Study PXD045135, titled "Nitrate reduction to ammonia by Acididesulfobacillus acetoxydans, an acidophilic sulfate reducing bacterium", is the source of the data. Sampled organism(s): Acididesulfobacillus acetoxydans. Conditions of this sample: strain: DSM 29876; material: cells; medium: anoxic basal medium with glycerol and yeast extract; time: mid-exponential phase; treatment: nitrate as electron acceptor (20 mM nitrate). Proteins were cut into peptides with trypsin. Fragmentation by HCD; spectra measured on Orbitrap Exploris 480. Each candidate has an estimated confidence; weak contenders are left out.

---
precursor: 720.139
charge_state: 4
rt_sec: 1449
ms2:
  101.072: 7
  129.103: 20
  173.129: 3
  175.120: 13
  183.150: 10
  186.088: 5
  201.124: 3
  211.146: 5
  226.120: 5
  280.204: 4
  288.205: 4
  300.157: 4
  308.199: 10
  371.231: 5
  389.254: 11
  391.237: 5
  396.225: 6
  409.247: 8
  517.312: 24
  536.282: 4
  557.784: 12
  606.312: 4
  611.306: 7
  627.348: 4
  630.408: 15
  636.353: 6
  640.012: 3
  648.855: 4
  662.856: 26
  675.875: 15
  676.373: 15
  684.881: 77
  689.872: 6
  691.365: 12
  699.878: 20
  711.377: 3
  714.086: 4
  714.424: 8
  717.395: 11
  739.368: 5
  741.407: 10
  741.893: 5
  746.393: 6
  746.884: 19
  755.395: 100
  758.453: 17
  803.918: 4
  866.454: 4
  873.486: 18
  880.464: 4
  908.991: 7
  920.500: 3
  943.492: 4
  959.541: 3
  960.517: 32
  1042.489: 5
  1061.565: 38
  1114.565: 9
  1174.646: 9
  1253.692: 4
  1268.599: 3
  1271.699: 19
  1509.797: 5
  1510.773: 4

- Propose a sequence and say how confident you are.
  KLEGSDKPQMPIGQPPLTSDQIQTIR (secure)

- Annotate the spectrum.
  immonium Q 101.072
y1 175.120
PI-CO internal 183.150
GQ internal 186.088
PI internal 211.146
PQ internal 226.120
y2 288.205
LEG internal 300.157
PPL internal 308.199
b3 371.231
y3 389.254
PIGQ internal 396.225
PPLT internal 409.247
y4 517.312
b15^3 536.282
b10^2 557.784
b11^2 606.312
PPLTSD internal 611.306
y11-H2O^2 627.348
y11^2 636.353
b18^3 640.012
b12^2 662.856
y12-H2O^2 675.875
y12-NH3^2 676.373
y12^2 684.881
b13^2 691.365
b14-H2O^2 746.393
b14-NH3^2 746.884
b14^2 755.395
y6 758.453
b15^2 803.918
y7 873.486
b17^2 908.991
y8-NH3 943.492
y8 960.517
y9 1061.565
b10 1114.565
y10 1174.646
y11-H2O 1253.692
y11 1271.699

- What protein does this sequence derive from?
  Cytochrome b6 (DEACI_0719, A0A8S0X3G3), residues 415 to 440.

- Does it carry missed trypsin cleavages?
  Yes, 1: after K1.